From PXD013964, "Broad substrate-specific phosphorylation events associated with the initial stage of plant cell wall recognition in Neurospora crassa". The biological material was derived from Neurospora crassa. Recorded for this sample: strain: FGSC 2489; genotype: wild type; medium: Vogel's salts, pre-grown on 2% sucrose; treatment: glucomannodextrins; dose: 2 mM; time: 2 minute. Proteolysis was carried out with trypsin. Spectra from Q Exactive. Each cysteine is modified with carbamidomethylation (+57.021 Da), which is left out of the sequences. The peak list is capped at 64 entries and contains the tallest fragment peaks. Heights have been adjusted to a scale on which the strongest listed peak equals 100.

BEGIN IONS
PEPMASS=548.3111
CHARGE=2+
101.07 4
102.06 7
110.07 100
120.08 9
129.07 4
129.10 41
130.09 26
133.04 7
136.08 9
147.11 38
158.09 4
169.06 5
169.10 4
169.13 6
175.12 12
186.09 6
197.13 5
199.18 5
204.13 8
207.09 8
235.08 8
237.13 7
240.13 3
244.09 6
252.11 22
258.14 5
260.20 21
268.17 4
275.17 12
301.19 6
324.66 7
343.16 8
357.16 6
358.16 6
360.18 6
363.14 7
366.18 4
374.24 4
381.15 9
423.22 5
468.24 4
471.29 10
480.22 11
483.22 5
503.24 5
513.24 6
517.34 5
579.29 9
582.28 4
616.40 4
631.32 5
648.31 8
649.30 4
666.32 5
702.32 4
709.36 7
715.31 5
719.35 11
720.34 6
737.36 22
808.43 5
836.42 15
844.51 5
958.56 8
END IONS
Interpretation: HNEVVSAVIK (confident)
Modified residues: none
Calculated mass: 1094.6084 Da
Error: -0.7 ppm
Intensity explained: 69%
Cleavages seen: 9 of 9
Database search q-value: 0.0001
Source protein: Coatomer subunit beta' (NCU07319, Q7SA43)
Position in protein: 318-327
Species: Neurospora crassa
Peak labels: 110.07 [imm(H)], 129.10 [y1-H2O], 147.11 [y1], 130.09 [y1-NH3], 737.36 [b7], 252.11 [b2], 260.20 [y2], 836.42 [b8], 719.35 [b7-H2O], 480.22 [b4], 579.29 [b5], 381.15 [b3], 648.31 [b6-H2O], 235.08 [b2-NH3], 958.56 [y9], 343.16 [NEV internal], 102.06 [imm(E)], 363.14 [b3-H2O], 709.36 [a7], 324.66 [b6-H2O²⁺], 720.34 [b7-NH3], 244.09 [NE internal], 360.18 [b7-H2O²⁺], 808.43 [a8], 517.34 [y5], 258.14 [VSA internal], 844.51 [y8], 666.32 [b6], 616.40 [y6], 649.30 [b6-NH3], 240.13 [VSA-H2O internal]